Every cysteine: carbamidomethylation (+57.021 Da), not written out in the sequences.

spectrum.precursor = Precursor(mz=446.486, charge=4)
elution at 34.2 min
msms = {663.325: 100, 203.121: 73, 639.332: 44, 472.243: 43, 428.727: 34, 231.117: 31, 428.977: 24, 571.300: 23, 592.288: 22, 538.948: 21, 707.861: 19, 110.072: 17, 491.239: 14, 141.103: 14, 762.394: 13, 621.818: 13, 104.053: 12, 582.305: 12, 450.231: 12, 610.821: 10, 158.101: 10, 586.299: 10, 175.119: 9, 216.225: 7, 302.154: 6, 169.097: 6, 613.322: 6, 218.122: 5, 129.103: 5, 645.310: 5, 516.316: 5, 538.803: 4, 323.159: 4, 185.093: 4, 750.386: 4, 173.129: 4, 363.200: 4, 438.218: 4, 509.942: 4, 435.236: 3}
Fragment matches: 639.332 (y14++), 472.243 (y15+++), 428.727 (y18++++), 428.977 (y18++++ iso1), 571.300 (y18+++), 538.948 (y17+++), 707.861 (y15++), 110.072 (immonium H), 141.103 (a2+), 582.305 (y12++), 450.231 (y4+), 610.821 (y13++), 175.119 (y1+), 169.097 (b2+), 363.200 (y3+), 509.942 (y16+++), 435.236 (internal-PSIH)
Best match: APSIHGGSGGR(me)GVSVSSTR [favoured]

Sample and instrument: The specimen is from Mus musculus. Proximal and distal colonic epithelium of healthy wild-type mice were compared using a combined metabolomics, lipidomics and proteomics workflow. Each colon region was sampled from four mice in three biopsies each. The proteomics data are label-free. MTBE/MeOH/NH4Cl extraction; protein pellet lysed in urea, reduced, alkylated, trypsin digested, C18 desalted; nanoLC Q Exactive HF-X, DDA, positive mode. Sample conditions: genotype: wild type; health: healthy. Enzyme: trypsin. MS/MS on Q Exactive HF-X, fragmentation by HCD.